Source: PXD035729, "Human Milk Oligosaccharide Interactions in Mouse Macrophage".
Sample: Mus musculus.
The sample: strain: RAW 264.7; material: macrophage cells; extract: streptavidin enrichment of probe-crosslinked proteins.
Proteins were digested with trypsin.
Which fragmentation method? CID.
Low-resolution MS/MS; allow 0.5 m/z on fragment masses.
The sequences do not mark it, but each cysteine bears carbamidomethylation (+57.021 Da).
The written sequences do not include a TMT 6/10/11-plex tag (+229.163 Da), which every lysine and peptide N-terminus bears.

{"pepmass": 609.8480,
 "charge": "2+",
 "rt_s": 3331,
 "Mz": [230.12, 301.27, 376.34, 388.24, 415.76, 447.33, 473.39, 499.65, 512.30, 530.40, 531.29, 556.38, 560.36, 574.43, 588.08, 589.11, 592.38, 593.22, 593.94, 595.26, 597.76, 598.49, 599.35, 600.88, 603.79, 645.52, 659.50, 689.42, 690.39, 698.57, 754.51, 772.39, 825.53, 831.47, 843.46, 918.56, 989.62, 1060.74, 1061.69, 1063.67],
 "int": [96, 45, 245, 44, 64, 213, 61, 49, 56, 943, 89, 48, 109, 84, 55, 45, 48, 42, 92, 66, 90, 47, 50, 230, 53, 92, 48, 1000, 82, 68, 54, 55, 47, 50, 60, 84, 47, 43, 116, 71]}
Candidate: ASWDGPK, probability 99%
PTMs: only the fixed ones
Bonds covered: 6 of 6
Neutral mass: 1217.681 Da
Stretches of unproven order: none
Labelled peaks:
- 301.27: b1
- 376.34: y1
- 388.24: b2
- 473.39: y2
- 512.30: y3-H2O
- 530.40: y3
- 531.29: y3 13C
- 556.38: b3-H2O
- 574.43: b3
- 600.88: prec-H2O²⁺
- 645.52: y4
- 689.42: b4
- 690.39: b4 13C
- 825.53: b6-H2O
- 831.47: y5
- 843.46: b6
- 918.56: y6